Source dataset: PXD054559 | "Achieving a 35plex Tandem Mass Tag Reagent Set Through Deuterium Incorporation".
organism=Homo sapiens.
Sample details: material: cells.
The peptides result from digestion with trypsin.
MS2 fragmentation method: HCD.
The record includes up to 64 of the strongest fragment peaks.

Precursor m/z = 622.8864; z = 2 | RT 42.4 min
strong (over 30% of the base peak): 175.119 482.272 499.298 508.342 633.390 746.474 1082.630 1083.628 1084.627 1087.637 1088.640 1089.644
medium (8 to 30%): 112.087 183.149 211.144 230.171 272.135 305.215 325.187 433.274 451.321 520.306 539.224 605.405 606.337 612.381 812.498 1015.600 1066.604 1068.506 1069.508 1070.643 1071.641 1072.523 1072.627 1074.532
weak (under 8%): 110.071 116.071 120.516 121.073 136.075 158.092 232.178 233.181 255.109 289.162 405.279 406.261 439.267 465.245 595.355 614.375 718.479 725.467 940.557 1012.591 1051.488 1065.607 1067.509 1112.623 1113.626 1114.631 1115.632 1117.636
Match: [+304.2071]-QSLLPINR, almost certain
Theoretical neutral mass: 1243.7573 Da
Error: +0.8 ppm
Share of listed intensity explained: 33%
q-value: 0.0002
Source protein: Tight junction-associated protein 1 (TJAP1, Q5JTD0)
Protein's organism: Homo sapiens
Order taken from the database: P5-I6
Fragment assignments: y_1+ +R 175.119, y_2+ +N 289.162, y_4+ +PI 499.298, y_5+ +L 612.381, y_6+ +L 725.467, y_7+ +S 812.498, b_1+ +[+304.2071]-Q 433.274, b_2+ +S 520.306, b_3+ +L 633.390, b_4+ +L 746.474, b_7+ +PIN 1070.643, y_1-NH3+ 158.092, y_2-NH3+ 272.135, y_4-NH3+ 482.272, y_5-NH3+ 595.355, a_1+ 405.279, a_4+ 718.479, p-NH3++ 614.375, int. PIN 325.187, imm(R-NH3) 112.087, intact tag 305.215, b_7+ isotope 1071.641